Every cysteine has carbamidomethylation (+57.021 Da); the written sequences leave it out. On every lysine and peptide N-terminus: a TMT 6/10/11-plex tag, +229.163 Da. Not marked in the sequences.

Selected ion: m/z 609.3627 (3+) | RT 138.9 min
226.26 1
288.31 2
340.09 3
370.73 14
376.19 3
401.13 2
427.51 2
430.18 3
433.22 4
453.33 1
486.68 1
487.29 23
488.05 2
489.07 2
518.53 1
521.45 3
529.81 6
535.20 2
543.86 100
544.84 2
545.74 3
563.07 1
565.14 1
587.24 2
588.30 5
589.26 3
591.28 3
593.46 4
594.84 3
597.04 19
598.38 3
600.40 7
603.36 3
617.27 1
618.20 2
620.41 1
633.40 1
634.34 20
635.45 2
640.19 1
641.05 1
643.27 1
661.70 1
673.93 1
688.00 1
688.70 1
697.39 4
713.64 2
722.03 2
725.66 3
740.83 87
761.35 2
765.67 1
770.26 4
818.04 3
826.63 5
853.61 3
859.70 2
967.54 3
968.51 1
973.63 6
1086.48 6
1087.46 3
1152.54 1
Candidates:
1) AGYLPQNIPLEIIR (99%)
Modified residues: only the fixed ones
Chemical formula: C82[13C]4H141N20[15N]O22
Theoretical neutral mass: 1825.0665 Da
Mass error: -0.1 ppm
Backbone bonds with an ion: 7 of 13
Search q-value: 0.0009
Precursor neutral mass: 1825.066 Da
Fragment assignments:
226.26 1 ?
288.31 2 y2
340.09 3 ?
370.73 14 y6^2
376.19 3 ?
401.13 2 ?
427.51 2 ?
430.18 3 ?
433.22 4 ?
453.33 1 ?
486.68 1 ?
487.29 23 b7^2
488.05 2 ?
489.07 2 ?
518.53 1 ?
521.45 3 b3
529.81 6 ?
535.20 2 ?
543.86 100 b8^2
544.84 2 ?
545.74 3 ?
563.07 1 ?
565.14 1 ?
587.24 2 ?
588.30 5 ?
589.26 3 ?
591.28 3 ?
593.46 4 ?
594.84 3 ?
597.04 19 y10^2
598.38 3 ?
600.40 7 ?
603.36 3 ?
617.27 1 ?
618.20 2 ?
620.41 1 ?
633.40 1 ?
634.34 20 b4
635.45 2 b4 isotope
640.19 1 ?
641.05 1 ?
643.27 1 ?
661.70 1 ?
673.93 1 ?
688.00 1 ?
688.70 1 ?
697.39 4 ?
713.64 2 ?
722.03 2 ?
725.66 3 ?
740.83 87 y6
761.35 2 ?
765.67 1 ?
770.26 4 b12^2
818.04 3 ?
826.63 5 b13^2
853.61 3 y7
859.70 2 ?
967.54 3 y8
968.51 1 y8 isotope
973.63 6 b7
1086.48 6 b8
1087.46 3 b8 isotope
1152.54 1 ?

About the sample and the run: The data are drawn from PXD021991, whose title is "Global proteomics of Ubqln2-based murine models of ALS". The study covers Homo sapiens and Mus musculus. Sample conditions: material: hippocampus; tmt channels: Ubqln2 knockout and wild type littermates mixed; method: TMT10-plex SPS-MS3, Orbitrap Fusion; fraction: 1. Protease used: trypsin. MS/MS fragmentation: CID. Low-resolution MS/MS; allow 0.5 m/z on fragment masses.